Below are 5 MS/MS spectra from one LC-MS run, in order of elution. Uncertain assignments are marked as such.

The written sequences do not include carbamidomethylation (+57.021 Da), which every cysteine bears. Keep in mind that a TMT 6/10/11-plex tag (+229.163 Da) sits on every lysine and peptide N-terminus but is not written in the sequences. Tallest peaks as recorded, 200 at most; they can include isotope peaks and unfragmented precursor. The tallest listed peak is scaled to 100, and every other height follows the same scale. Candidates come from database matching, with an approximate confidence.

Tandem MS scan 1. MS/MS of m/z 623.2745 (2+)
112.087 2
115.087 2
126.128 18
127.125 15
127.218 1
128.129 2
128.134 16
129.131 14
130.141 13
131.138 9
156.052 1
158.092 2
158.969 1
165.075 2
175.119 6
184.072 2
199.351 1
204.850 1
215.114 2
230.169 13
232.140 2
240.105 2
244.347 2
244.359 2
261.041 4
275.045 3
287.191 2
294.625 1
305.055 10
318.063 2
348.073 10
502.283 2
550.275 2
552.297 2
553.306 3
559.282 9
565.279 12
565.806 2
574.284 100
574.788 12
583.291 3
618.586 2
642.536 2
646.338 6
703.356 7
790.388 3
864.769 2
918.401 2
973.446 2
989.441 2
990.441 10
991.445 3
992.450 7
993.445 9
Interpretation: GSGAGSGSGS(+79.97)GR
Estimated probability: 0.80
Competing matches: other 0.20
Matched peaks: imm(R-NH3) (112.087), reporter (126.128), reporter (127.125), reporter (128.129), reporter (128.134), reporter (129.131), reporter (130.141), reporter (131.138), y_1-NH3 (158.092), y_1 (175.119), y_2-NH3 (215.114), tag ion (230.169), y_2 (232.140), b_1 (287.191), b_4 (502.283), precursor-H3PO4++ (574.284), precursor-H3PO4++ isotope (574.788), b_6 (646.338), b_7 (703.356), b_8 (790.388), b_11-H3PO4 (973.446)

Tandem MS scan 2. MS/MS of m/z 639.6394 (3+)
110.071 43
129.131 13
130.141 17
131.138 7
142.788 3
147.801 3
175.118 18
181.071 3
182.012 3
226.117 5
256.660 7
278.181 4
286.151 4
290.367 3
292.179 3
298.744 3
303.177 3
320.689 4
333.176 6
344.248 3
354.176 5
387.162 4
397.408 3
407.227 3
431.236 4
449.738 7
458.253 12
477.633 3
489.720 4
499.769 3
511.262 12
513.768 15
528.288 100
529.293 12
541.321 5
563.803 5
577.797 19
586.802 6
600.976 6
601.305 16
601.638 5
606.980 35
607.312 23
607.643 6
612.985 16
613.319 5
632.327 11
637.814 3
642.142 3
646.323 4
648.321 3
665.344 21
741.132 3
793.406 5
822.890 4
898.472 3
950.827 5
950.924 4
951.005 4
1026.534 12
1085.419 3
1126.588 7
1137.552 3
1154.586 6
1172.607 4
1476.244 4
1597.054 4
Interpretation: RGS(+79.97)AGGGSGQQHPQQR
Estimated probability: 0.99
Molecular formula: C70[13C]4H123N29[15N]O28P
Bond coverage: 6 of 15
Organism: Chlamydomonas reinhardtii
Order not shown by the fragments: R1-Q10
Matched peaks: imm(H) (110.071), reporter (129.131), reporter (130.141), reporter (131.138), y_1 (175.118), PQ internal (226.117), b_3-H3PO4++ (256.660), y_2-NH3 (286.151), b_4-H3PO4++ (292.179), y_2 (303.177), b_5-H3PO4++ (320.689), y_5++ (333.176), PQQ internal (354.176), y_3 (431.236), b_9-H3PO4++ (449.738), b_9-H2O++ (489.720), y_4-NH3 (511.262), b_10-H3PO4++ (513.768), y_4 (528.288), y_4 isotope (529.293), b_11-H3PO4++ (577.797), precursor-H3PO4+++ (606.980), precursor-H3PO4+++ isotope (607.312), precursor-H3PO4+++ 2nd isotope (607.643), b_12-H3PO4++ (646.323), y_5-NH3 (648.321), y_5 (665.344), y_6 (793.406), b_9-H3PO4 (898.472), b_10-H3PO4 (1026.534), b_11-H3PO4 (1154.586)

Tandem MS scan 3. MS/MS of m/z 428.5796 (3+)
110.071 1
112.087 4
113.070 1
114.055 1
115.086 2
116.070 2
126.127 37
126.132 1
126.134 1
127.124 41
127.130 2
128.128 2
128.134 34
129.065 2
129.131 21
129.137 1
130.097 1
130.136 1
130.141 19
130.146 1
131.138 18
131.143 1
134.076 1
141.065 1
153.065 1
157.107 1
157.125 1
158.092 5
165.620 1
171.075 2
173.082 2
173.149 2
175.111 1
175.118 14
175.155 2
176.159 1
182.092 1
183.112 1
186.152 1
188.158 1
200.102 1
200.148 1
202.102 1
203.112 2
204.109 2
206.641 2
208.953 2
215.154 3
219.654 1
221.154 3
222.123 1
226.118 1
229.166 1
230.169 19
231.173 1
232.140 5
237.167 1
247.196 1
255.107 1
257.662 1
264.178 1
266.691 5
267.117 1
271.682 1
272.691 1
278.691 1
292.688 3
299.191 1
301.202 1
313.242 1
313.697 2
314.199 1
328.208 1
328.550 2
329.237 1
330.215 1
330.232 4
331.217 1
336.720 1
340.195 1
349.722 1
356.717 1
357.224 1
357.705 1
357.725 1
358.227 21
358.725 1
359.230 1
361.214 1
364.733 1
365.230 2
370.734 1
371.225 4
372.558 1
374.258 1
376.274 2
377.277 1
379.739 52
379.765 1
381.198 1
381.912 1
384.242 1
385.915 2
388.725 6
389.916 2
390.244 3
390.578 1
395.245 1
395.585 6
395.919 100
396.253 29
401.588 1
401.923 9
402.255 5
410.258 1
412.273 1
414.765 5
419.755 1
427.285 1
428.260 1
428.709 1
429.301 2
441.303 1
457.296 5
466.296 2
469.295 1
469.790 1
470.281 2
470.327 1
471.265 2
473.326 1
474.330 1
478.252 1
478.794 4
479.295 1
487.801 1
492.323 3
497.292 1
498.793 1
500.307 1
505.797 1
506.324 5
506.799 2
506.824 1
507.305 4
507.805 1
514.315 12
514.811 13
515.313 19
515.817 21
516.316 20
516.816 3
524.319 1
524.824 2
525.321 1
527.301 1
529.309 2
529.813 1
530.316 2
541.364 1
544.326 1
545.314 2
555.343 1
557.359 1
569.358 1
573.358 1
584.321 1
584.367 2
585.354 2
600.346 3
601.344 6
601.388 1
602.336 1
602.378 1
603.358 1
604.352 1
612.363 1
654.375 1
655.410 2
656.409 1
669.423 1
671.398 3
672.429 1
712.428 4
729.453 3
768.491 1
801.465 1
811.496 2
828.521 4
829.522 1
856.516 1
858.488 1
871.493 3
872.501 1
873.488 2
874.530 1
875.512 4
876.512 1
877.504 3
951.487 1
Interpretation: QVGAS(+79.97)KR
Estimated probability: 0.90
Molecular formula: C46[13C]8H97N14[15N]2O17P
Bond coverage: 6 of 6
Organism: Chlamydomonas reinhardtii
Order not shown by the fragments: none
Matched peaks: imm(R-NH3) (112.087), reporter (126.127), reporter (126.132), reporter (126.134), reporter (127.124), reporter (127.130), reporter (128.128), reporter (128.134), reporter (129.131), reporter (129.137), reporter (130.136), reporter (130.141), reporter (130.146), reporter (131.138), reporter (131.143), y_1-H2O (157.107), y_1-NH3 (158.092), y_1 (175.118), tag ion (230.169), tag ion isotope (231.173), y_2++ (266.691), y_3-H3PO4++ (301.202), a_1 (330.232), y_4-H3PO4++ (336.720), b_1 (358.227), b_1 isotope (359.230), y_5-H3PO4++ (365.230), precursor-H3PO4+++ (395.919), precursor-H3PO4+++ isotope (396.253), y_6-H3PO4++ (414.765), b_2 (457.296), b_3-NH3 (497.292), b_6-H3PO4++ (506.324), b_6-H3PO4++ isotope (506.824), b_3 (514.315), a_4 (557.359), b_4 (585.354), b_5-H3PO4 (654.375), y_4-H3PO4 (672.429), y_5-H3PO4 (729.453), y_6-H3PO4 (828.521), y_6-H3PO4 isotope (829.522)

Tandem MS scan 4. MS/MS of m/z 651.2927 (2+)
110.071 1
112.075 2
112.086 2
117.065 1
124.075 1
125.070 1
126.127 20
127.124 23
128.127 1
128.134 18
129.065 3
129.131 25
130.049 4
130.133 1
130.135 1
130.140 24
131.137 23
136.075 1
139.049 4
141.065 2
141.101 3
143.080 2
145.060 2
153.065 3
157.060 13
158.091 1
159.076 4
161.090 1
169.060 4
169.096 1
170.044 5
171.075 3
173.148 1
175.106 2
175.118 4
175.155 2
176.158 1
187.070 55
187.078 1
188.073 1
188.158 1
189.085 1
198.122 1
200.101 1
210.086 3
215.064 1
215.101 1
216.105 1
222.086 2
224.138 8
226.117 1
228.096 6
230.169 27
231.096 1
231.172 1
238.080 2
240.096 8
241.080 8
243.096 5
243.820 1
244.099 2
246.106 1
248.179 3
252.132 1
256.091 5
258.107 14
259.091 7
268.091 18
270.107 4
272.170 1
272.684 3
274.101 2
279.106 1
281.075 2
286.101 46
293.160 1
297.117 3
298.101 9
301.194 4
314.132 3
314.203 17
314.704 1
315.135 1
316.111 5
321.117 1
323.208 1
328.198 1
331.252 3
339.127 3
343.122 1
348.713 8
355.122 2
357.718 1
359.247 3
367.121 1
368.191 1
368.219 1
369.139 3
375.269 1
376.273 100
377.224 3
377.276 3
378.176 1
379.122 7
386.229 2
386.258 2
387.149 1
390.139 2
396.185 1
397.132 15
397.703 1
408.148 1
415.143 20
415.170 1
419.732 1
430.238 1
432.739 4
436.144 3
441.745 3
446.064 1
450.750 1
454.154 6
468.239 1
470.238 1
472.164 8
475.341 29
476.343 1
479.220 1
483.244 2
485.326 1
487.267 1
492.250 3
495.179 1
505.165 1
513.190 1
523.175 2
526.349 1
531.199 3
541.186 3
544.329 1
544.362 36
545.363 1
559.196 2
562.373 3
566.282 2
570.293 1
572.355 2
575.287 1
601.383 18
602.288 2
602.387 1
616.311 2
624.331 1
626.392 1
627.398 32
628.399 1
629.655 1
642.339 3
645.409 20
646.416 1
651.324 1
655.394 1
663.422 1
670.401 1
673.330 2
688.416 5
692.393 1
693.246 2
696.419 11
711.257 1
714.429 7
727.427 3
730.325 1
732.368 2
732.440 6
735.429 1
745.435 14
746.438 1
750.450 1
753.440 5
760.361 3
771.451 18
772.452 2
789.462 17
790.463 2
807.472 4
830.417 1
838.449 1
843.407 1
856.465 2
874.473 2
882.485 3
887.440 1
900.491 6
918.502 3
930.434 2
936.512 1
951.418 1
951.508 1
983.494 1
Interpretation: unidentified

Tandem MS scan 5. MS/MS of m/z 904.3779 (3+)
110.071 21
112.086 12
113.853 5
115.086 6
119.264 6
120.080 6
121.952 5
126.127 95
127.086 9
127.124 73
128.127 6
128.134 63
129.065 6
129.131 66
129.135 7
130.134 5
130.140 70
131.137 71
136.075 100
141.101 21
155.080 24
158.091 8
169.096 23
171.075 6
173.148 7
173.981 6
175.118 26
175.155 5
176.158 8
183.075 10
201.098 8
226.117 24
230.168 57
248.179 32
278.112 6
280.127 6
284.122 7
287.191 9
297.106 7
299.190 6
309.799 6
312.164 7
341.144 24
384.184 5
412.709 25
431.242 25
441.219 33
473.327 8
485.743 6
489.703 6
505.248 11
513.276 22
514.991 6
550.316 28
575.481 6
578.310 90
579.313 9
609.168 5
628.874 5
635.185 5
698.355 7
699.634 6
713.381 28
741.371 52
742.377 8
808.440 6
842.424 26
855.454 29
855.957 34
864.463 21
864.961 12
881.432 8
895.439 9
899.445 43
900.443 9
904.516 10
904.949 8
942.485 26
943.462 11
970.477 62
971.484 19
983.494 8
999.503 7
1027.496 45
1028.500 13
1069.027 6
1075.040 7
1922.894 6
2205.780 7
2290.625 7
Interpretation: GSGFYTGAGPAGDTS(+79.97)TGGGHAANGGYD
Estimated probability: 0.35
Competing matches: GSGFYTGAGPAGDTST(+79.97)GGGHAANGGYD 0.30; GSGFYTGAGPAGDT(+79.97)STGGGHAANGGYD 0.20; other 0.15
Too few site-determining ions to place the modification firmly.
Matched peaks, taking the likeliest candidate: imm(H) (110.071), imm(F) (120.080), reporter (126.127), reporter (127.124), reporter (128.127), reporter (128.134), reporter (129.131), reporter (129.135), reporter (130.134), reporter (130.140), reporter (131.137), imm(Y) (136.075), AGP internal (226.117), tag ion (230.168), GGY internal (278.112), b_1 (287.191), y_2 (297.106), PAGD internal (341.144), b_3 (431.242), a_4 (550.316), b_4 (578.310), b_4 isotope (579.313), a_5 (713.381), b_5 (741.371), b_5 isotope (742.377), b_6 (842.424), b_7-H2O (881.432), b_7 (899.445), b_7 isotope (900.443), a_8 (942.485), b_8 (970.477), b_8 isotope (971.484), a_9 (999.503), b_9 (1027.496), b_9 isotope (1028.500)

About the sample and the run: This one is from Chlamydomonas reinhardtii. Sample details: method: TMT 6-plex, Q Exactive Plus. Digest: trypsin. Fragmentation | HCD.